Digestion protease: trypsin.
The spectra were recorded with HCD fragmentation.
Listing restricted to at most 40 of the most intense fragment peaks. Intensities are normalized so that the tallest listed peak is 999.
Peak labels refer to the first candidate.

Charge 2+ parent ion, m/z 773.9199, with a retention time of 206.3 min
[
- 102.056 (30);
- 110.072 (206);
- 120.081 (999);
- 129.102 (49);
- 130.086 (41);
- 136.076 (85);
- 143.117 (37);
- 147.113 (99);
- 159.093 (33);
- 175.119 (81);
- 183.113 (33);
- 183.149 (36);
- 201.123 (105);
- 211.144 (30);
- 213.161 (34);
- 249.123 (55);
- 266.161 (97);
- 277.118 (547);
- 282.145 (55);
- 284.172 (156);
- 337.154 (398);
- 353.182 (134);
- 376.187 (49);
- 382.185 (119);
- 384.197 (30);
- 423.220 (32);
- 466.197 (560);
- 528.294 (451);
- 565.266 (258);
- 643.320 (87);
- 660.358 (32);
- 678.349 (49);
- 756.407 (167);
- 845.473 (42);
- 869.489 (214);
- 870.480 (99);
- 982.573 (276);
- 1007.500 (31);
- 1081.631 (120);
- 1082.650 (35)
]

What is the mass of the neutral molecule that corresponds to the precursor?
1545.825 Da, where the mass equals 2 times (m/z − 1.00728).

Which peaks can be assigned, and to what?
147.113: y1 +K
284.172: y2 +H
528.294: y4 +PF
643.320: y5 +D
756.407: y6 +I
869.489: y7 +L
982.573: y8 +I
1081.631: y9 +V
337.154: b2 +[+42.0106]-FF
466.197: b3 +E
565.266: b4 +V
678.349: b5 +I
129.102: y1-H2O
130.086: y1-NH3
266.161: y2-H2O
213.161: internal-VI
249.123: internal-FE-CO
277.118: internal-FE
376.187: internal-FEV
382.185: internal-PFH
102.056: imm. E
110.072: imm. H
120.081: imm. F

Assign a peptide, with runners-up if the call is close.
[+42.0106]-FFEVILIDPFHK
Match confidence: high

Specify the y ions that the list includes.
y1, y2, y4, y5, y6, y7, y8 and y9.

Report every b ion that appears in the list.
b2, b3, b4 and b5.

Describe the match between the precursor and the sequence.
Calculated m/z: 773.9189; error: +1.4 ppm.